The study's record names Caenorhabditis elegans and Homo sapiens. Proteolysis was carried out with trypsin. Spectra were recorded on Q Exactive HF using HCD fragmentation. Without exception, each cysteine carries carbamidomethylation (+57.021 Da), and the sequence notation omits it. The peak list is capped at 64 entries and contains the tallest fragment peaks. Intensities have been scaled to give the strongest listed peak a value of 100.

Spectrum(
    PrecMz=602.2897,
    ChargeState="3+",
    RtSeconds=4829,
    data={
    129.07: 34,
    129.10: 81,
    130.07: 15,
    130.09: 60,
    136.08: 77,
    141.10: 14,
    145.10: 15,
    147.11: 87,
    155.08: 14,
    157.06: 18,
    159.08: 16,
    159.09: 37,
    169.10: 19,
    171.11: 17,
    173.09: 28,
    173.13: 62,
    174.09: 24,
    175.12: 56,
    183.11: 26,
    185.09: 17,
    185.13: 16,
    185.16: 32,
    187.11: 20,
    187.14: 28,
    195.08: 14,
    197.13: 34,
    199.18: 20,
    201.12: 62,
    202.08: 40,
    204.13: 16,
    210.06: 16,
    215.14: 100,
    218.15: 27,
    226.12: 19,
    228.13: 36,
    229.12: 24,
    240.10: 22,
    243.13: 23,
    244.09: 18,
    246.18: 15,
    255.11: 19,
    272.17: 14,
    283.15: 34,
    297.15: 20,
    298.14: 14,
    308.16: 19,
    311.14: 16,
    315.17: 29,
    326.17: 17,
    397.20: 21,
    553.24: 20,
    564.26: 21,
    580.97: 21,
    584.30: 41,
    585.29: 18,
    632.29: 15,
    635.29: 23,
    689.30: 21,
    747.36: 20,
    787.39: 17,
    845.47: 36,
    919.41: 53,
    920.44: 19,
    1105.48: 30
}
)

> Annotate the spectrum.
y1+ +K: 147.11
y2+ +G: 204.13
y6+: 747.36
y8+ +GN(deam): 919.41
y9+ +W: 1105.48
y11++ +SA: 632.29
y12++ +N: 689.30
b2+ +NS: 202.08
b3+ +L: 315.17
y1-H2O+: 129.10
y1-NH3+: 130.09
y2-NH3+: 187.11
b3-H2O+: 297.15
b3-NH3+: 298.14
a2+: 174.09
imm W: 159.09

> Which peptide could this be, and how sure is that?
{"NSLINSAWGN(deam)EEREGK": "98%"}

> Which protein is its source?
32 kDa GBP (lec-2, Q20684, Caenorhabditis elegans), residues 1172 to 1187.

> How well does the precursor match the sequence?
Using the theoretical m/z of 602.2869, one obtains an error of +4.7 ppm.

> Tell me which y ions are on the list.
y1, y2, y6, y8, y9, y11 and y12.